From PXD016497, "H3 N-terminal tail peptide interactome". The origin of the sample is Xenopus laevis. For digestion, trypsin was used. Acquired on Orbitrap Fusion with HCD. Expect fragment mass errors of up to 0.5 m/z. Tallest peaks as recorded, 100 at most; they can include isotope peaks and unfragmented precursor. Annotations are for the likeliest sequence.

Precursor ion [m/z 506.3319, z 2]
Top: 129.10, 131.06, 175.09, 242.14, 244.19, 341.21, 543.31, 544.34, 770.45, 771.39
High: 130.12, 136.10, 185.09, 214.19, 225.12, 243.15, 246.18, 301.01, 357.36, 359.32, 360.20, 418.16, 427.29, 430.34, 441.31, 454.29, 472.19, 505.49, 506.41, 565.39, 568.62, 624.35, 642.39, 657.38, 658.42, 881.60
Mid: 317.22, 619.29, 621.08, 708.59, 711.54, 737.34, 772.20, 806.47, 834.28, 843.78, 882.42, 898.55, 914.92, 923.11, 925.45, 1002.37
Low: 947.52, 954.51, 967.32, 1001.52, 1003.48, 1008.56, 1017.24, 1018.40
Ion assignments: 246.18 y2, 317.22 y3, 430.34 y4, 544.34 y5, 657.38 y6, 770.45 y7, 898.55 y8, 242.14 b2, 129.10 y1-H2O, 881.60 y8-NH3, 225.12 b2-NH3, 565.39 b5-NH3, 214.19 a2, 882.42 y8-NH3 isotope
Possible identities:
1. LQIINLAVK - 99%
Theoretical neutral mass: 1010.6488 Da
Error: +0.4 ppm
Matched intensity: 32%
Cleavages seen: 7 of 8
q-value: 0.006
Neutral mass: 1010.649 Da
Residues the ladder does not order: V8-K9